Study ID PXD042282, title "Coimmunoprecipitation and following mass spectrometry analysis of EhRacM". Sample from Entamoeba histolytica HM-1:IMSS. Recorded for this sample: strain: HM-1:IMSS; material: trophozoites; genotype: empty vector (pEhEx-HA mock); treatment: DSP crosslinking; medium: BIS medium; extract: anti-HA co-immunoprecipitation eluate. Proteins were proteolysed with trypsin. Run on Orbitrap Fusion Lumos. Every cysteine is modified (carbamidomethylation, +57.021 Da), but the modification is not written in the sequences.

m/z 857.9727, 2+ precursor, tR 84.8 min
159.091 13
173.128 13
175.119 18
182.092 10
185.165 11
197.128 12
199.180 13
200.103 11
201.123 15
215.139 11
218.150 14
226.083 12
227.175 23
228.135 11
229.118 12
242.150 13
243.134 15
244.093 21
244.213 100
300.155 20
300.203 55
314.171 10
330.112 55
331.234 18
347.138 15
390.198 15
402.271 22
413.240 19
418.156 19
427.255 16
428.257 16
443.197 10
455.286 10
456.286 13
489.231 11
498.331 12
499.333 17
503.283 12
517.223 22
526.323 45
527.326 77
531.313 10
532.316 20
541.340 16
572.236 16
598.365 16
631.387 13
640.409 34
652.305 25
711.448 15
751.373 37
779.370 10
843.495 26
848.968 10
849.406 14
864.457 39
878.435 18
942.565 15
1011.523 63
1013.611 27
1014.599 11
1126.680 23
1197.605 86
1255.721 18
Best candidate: QAM[Oxidation]LEIAVLQVLNEK, 0.99
Mods: oxidation on M3 | Calculated mass: 1713.9335 Da | Explained intensity: 20% | Cleavages seen: 9 of 14 | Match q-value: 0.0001 | From protein: Protein kinase, putative (EHI_158590, C4M7G3) | Neutral mass: 1713.931 Da | Residues the ladder does not order: Q1-A2, L9-V11, N13-K15
Peak labels:
ion	m/z
b2-H2O+	182.092
b2+	200.103
b3-NH3+	330.112
b3+	347.138
y3+	390.198
y7-H2O++	413.240
b4-NH3+	443.197
y4+	503.283
b5-NH3+	572.236
y7+	843.495
precursor-H2O++	848.968
y8+	942.565
y9+	1013.611
y10+	1126.680
y11+	1255.721